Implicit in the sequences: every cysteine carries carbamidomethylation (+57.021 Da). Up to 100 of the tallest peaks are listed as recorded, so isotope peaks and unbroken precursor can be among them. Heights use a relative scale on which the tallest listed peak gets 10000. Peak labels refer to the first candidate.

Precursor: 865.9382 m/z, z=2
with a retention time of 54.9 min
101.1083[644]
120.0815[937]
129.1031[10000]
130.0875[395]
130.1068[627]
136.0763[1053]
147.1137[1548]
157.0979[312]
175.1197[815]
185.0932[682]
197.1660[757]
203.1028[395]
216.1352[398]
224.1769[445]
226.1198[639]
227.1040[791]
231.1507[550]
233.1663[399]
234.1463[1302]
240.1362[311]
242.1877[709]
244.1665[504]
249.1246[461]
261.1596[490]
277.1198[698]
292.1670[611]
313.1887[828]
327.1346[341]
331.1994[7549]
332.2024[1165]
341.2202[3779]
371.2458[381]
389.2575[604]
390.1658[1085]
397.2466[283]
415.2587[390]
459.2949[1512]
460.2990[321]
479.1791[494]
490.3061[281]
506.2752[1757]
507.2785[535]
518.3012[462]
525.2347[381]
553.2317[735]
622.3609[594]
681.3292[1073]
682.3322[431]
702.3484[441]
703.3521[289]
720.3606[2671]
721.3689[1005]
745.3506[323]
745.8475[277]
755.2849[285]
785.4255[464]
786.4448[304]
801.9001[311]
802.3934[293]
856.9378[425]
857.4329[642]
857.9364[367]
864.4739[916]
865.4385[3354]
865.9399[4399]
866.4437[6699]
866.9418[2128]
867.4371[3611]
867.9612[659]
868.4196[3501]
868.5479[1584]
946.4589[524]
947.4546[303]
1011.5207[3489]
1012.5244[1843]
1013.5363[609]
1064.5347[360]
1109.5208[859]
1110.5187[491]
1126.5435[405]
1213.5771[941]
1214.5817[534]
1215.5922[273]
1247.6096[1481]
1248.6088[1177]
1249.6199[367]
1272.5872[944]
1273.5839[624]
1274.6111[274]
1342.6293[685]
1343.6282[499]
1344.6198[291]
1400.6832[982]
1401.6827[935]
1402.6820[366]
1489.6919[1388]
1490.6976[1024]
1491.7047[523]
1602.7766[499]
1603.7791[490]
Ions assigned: 147.1137 y1 +K, 234.1463 y2 +S, 331.1994 y3 +P, 459.2949 y4 +K, 622.3609 y5 +Y, 785.4255 y6 +Y, 1011.5207 y8 +PE, 1126.5435 y9 +D, 1213.5771 y10 +S, 1342.6293 y11 +E, 1489.6919 y12 +F, 745.3506 y12^2, 1602.7766 y13 +L, 801.9001 y13^2, 242.1877 b2 +KL, 389.2575 b3 +F, 518.3012 b4 +E, 720.3606 b6 +SD, 946.4589 b8 +PE, 1109.5208 b9 +Y, 1272.5872 b10 +Y, 1400.6832 b11 +K, 129.1031 y1-18, 130.0875 y1-17, 216.1352 y2-18, 313.1887 y3-18, 224.1769 b2-18, 371.2458 b3-18, 702.3484 b6-18, 101.1083 a1, 490.3061 a4, 856.9378 precursor-18^2, 857.4329 precursor-17^2, 865.9399 precursor^2, 157.0979 int PS-28, 185.0932 int PS, 227.1040 int PE, 233.1663 int LF-28, 249.1246 int FE-28, 261.1596 int LF, 277.1198 int FE, 292.1670 int YK, 327.1346 int YY, 390.1658 int PEY, 479.1791 int FESD, 553.2317 int PEYY, 681.3292 int PEYYK, 120.0815 imm(F), 136.0763 imm(Y), 130.1068 y1-18 M+1, 332.2024 y3 M+1, 460.2990 y4 M+1, 682.3322 int PEYYK M+1, 703.3521 b6-18 M+1, 721.3689 b6 M+1, 745.8475 y12^2 M+1, 857.9364 precursor-17^2 M+1, 866.4437 precursor^2 M+1, 866.9418 precursor^2 M+2, 867.4371 precursor^2 M+3, 947.4546 b8 M+1, 1012.5244 y8 M+1, 1013.5363 y8 M+2, 1110.5187 b9 M+1, 1214.5817 y10 M+1, 1215.5922 y10 M+2, 1273.5839 b10 M+1, 1343.6282 y11 M+1, 1401.6827 b11 M+1, 1402.6820 b11 M+2, 1490.6976 y12 M+1, 1491.7047 y12 M+2, 1603.7791 y13 M+1
Possible sequences:
1) KLFESDPEYYKPSK - high
Molecular formula: C81H119N17O25
Theoretical neutral mass: 1729.8563 Da
Precursor mass error: +3.2 ppm
Intensity explained: 76%
Cleavages seen: 12 of 13
Species: Candida albicans
Precursor neutral mass: 1729.862 Da

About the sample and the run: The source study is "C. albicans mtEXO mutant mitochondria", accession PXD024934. The sample derives from Candida albicans. Recorded for this sample: material: isolated mitochondria; extract: FASP trypsin digest. Proteolysis: trypsin. Run on LTQ Orbitrap Elite, fragmented with HCD.